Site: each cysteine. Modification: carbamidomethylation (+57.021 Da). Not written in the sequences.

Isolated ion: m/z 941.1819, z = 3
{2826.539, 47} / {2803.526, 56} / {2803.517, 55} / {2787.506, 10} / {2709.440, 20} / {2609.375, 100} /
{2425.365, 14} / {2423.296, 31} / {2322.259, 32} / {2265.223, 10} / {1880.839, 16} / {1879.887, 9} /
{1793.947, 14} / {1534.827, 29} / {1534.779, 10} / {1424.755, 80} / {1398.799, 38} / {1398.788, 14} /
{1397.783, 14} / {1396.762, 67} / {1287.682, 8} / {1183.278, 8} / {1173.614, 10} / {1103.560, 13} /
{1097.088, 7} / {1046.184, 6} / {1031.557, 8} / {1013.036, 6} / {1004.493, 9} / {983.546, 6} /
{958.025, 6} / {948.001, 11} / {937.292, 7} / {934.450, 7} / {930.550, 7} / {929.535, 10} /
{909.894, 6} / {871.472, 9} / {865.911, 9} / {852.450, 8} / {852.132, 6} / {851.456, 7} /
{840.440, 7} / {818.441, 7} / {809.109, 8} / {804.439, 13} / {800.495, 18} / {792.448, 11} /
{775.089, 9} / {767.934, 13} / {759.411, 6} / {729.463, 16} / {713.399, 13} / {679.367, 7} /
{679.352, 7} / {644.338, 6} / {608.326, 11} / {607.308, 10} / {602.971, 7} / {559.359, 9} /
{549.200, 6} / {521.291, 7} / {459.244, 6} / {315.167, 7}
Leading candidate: IVGETGGKDFVIAHPSANVEAVATALVR
ID confidence: secure, 99%
PTMs: none
Monoisotopic mass: 2820.5134 Da
Error: +3.7 ppm
Intensity explained: 51%
Protein: L-glutamate gamma-semialdehyde dehydrogenase (pruA, A0A3M7TFQ5)
Protein's organism: Chryseobacterium nematophagum
Precursor neutral mass: 2820.524 Da
Peaks accounted for: y26 at 2609.38, b14 at 1424.76, a14 at 1396.76, y23 at 2322.26, y24 at 2423.30, y15 at 1534.83, y8 at 800.50, y7 at 729.46, y14 M+1 at 1398.79, y14 at 1397.78, b18 at 1793.95, b11 at 1103.56, y15²⁺ at 767.93, y9 at 929.54, y22 at 2265.22, b24-H2O²⁺ at 1173.61, b10 at 1004.49, y5 at 559.36, y20-H2O²⁺ at 1031.56, b13 at 1287.68, b17²⁺ at 840.44, y17-NH3²⁺ at 851.46, b13²⁺ at 644.34, y15-NH3²⁺ at 759.41

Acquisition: Species: Chryseobacterium nematophagum. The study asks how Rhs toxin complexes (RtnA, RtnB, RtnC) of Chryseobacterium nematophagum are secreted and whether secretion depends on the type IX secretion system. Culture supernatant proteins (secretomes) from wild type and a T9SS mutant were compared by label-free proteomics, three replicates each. Sample conditions: material: culture supernatant (secreted proteins); genotype: wild type; time: overnight culture; extract: TCA precipitation. Proteolysis: trypsin. The measurements were made on timsTOF HT.